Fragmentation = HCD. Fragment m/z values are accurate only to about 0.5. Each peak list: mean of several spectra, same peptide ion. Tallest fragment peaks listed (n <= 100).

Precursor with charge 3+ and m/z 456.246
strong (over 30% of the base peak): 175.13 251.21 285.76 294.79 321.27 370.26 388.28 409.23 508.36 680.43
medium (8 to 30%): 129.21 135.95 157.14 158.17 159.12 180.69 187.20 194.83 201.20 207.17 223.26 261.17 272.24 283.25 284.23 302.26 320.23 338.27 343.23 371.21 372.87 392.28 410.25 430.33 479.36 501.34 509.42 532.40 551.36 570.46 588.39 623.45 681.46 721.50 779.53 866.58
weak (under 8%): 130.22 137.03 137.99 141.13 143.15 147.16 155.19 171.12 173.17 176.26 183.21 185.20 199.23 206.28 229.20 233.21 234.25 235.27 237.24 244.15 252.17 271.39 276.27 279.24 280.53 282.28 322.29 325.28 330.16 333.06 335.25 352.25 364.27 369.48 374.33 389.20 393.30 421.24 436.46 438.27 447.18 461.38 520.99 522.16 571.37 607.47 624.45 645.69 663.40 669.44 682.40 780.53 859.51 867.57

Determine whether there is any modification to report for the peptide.
No modifications to list.

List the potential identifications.
HLHLSVGDVAYR
Posterior probability: 99%

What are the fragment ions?
157.14 [y1-H2O] | 158.17 [y1-NH3] | 175.13 [y1] | 194.83 [b3++] | 223.26 [a2] | 233.21 [b2-H2O] | 251.21 [b2] | 294.79 [b5++] | 320.23 [y2-H2O or b9+++] | 321.27 [y2-NH3] | 338.27 [y2] | 370.26 [b3-H2O] | 371.21 [b3-H2O iso1] | 372.87 [b7++] | 388.28 [b3] | 389.20 [b3 iso1] | 392.28 [y3-NH3] | 393.30 [y3-NH3 iso1] | 409.23 [y3] | 410.25 [y3 iso1] | 430.33 [b8++] | 501.34 [b4] | 508.36 [y4] | 509.42 [y4 iso1] | 570.46 [b5-H2O] | 571.37 [b5-H2O iso1] | 588.39 [b5] | 623.45 [y5] | 624.45 [y5 iso1] | 680.43 [y6] | 681.46 [y6 iso1] | 779.53 [y7] | 780.53 [y7 iso1] | 859.51 [b8] | 866.58 [y8] | 867.57 [y8 iso1]

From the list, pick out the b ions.
b2, b3, b4, b5, b7 and b8.